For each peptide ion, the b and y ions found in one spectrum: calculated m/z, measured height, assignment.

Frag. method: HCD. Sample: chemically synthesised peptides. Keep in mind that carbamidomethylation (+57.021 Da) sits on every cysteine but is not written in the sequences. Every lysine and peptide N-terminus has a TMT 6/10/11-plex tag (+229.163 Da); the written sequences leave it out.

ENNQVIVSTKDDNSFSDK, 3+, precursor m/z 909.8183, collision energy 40
359.2128 : 42% b1
376.2757 : 100% y1
473.2557 : 26% b2
491.3027 : 16% y2
578.3347 : 23% y3
587.2986 : 34% b3
715.3572 : 86% b4
725.4031 : 12% y4
757.3986 : 3% y9++
807.9224 : 4% y10++
812.4351 : 15% y5
814.4257 : 67% b5
843.9750 : 7% b11++
851.4384 : 7% y11++
900.9727 : 6% y12++
901.4885 : 18% b12++
926.4781 : 29% y6
927.5097 : 58% b6
957.5146 : 5% y13++
958.5099 : 5% b13++
1002.0259 : 2% b14++
1007.0489 : 2% y14++
1026.5781 : 22% b7
1041.5050 : 17% y7
1113.6101 : 6% b8
1156.5320 : 10% y8
1176.5896 : 4% b17++
1513.7899 : 2% y9
1701.8695 : 3% y11
1800.9380 : 2% y12

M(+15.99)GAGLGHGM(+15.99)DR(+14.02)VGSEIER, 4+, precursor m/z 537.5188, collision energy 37
175.1190 : 58% y1
304.1616 : 5% y2
377.2056 : 5% b1
395.2087 : 1% y7++
417.2456 : 15% y3
426.8751 : 1% y11+++
434.2271 : 22% b2
435.2287 : 15% b7++
463.7394 : 8% b8++
472.5614 : 65% y12+++
480.2671 : 42% y8++
491.5685 : 33% y13+++
505.2642 : 26% b3
529.2632 : 8% y14+++
537.7805 : 98% y9++
546.2882 : 6% y4
548.2704 : 5% y15+++
562.2856 : 96% b4
571.9494 : 3% y16+++
577.6099 : 5% b15+++
590.9565 : 10% y17+++
615.3046 : 4% b16+++
633.3203 : 7% y5
639.8090 : 100% y11++
658.3188 : 2% b17+++
675.3697 : 21% b5
690.3417 : 22% y6
708.3384 : 21% y12++
729.3632 : 2% b12++
732.3912 : 40% b6
736.8492 : 30% y13++
789.4101 : 11% y7
793.3912 : 3% y14++
821.9019 : 4% y15++
865.9112 : 2% b15++

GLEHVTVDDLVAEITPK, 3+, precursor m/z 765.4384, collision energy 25
237.1679 : 3% y2++
333.6923 : 8% b4++
376.2757 : 24% y1
383.2265 : 6% b5++
433.7503 : 12% b6++
473.3285 : 61% y2
483.2845 : 4% b7++
529.3184 : 4% b3
540.7980 : 9% b8++
574.3762 : 23% y3
598.3115 : 100% b9++
654.8535 : 44% b10++
666.3773 : 8% b4
687.4603 : 11% y4
704.3877 : 23% b11++
739.9062 : 14% b12++

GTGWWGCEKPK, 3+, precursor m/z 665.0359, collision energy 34
287.1917 : 14% b1
376.2757 : 20% y1
388.2393 : 15% b2
415.7968 : 49% y3++
445.2608 : 15% b3
473.3285 : 100% y2
480.3181 : 12% y4++
560.3334 : 13% y5++
588.8442 : 30% y6++
631.3401 : 27% b4
681.8839 : 23% y7++
760.8896 : 40% b9++
774.9235 : 6% y8++
803.4342 : 9% y9++
817.4194 : 9% b5
830.5864 : 4% y3
853.9581 : 8% y10++
874.4409 : 6% b6
959.6290 : 2% y4
1034.4716 : 3% b7
1119.6597 : 2% y5
1163.5142 : 8% b8
1176.6812 : 5% y6

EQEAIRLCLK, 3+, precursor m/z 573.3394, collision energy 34
359.2128 : 50% b1
376.2757 : 100% y1
478.7718 : 50% b6++
489.3598 : 50% y2
551.8521 : 75% y7++
616.3140 : 75% b3
649.3904 : 75% y3
680.4026 : 50% y9++
687.3511 : 75% b4
762.4745 : 50% y4

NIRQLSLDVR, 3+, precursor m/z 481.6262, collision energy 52
175.1190 : 74% y1
274.1874 : 100% y2
307.2028 : 11% b3++
344.2131 : 49% b1
371.2321 : 6% b4++
389.2143 : 2% y3
427.7741 : 2% b5++
457.2972 : 22% b2
471.2901 : 3% b6++
502.2984 : 1% y4
585.3456 : 1% b8++
589.3304 : 3% y5
613.3983 : 5% b3
702.4145 : 1% y6
941.5730 : 1% b6

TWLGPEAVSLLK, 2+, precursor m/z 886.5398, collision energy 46
331.2179 : 100% b1
376.2757 : 43% y1
489.3598 : 16% y2
517.2972 : 55% b2
602.4438 : 4% y3
630.3813 : 25% b3
687.4027 : 22% b4
689.4759 : 15% y4
788.5443 : 5% y5
859.5814 : 3% y6
913.4981 : 13% b6
984.5352 : 8% b7
1083.6036 : 2% b8
1085.6768 : 2% y8
1170.6356 : 2% b9